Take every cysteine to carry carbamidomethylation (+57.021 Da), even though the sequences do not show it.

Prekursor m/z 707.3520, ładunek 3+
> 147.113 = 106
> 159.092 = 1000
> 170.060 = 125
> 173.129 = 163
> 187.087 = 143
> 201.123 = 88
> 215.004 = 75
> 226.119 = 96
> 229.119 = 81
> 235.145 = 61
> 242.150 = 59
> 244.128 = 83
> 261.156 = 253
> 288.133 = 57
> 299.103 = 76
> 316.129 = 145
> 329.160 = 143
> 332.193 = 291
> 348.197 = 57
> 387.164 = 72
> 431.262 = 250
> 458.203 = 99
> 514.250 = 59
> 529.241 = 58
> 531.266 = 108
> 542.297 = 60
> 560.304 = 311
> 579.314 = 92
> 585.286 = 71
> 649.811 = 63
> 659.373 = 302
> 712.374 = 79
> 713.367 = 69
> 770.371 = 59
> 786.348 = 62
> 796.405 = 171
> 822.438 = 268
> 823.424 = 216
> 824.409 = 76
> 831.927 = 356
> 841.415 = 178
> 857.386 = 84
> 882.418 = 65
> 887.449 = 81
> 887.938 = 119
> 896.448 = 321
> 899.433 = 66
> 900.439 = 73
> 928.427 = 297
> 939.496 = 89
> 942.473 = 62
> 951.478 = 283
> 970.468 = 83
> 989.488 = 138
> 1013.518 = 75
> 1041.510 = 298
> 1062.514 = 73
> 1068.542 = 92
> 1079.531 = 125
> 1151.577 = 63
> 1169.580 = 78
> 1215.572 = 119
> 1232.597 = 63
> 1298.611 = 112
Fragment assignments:
147.113  y_1
261.156  y_2
332.193  y_3
431.262  y_4
560.304  y_5
659.373  y_6
822.438  y_7
951.478  y_8
1079.531  y_9
796.405  y_14^2+
831.927  y_15^2+
896.448  y_16^2+
989.488  y_17^2+
329.160  b_3
458.203  b_4
529.241  b_5
857.386  b_8
928.427  b_9
1041.510  b_10
1169.580  b_11
585.286  b_11^2+
1298.611  b_12
649.811  b_12^2+
244.128  y_2-NH3
542.297  y_5-H2O
1062.514  y_9-NH3
531.266  y_9-H2O^2+
887.449  y_16-H2O^2+
887.938  y_16-NH3^2+
1013.518  a_10
229.119  internal VE
242.150  internal LQ
288.133  internal WE-CO
316.129  internal WE
387.164  internal AWE
159.092  imm W
Candidate: AAWEAGRDALQEYVEVANK
Confidence: 0.99
Competing matches: none
Molecular formula: C93H142N26O31
Matched intensity: 72%
Backbone bonds with an ion: 15 of 18
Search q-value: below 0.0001
Protein: Uncharacterized protein (Esi_0037_0130, D8LLR8)
Neutral mass: 2119.034 Da
Order not shown by the fragments: G6-D8
Probably co-isolated: TVM[Oxidation]ENFVAFVDK, charge 2, m/z 708.35; its peaks: b_2 201.123, y_5 579.314, y_8 939.496, y_9 1068.542, y_10 1215.572

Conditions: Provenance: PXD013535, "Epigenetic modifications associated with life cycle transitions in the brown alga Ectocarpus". Derived from Ectocarpus siliculosus. Sample details: strain: Ec32; material: histones from isolated nuclei; extract: acid-extracted histones, SDS-PAGE gel band, protease digest. Proteins were cut into peptides with trypsin. MS instrument: Q Exactive HF-X | fragmentation: HCD.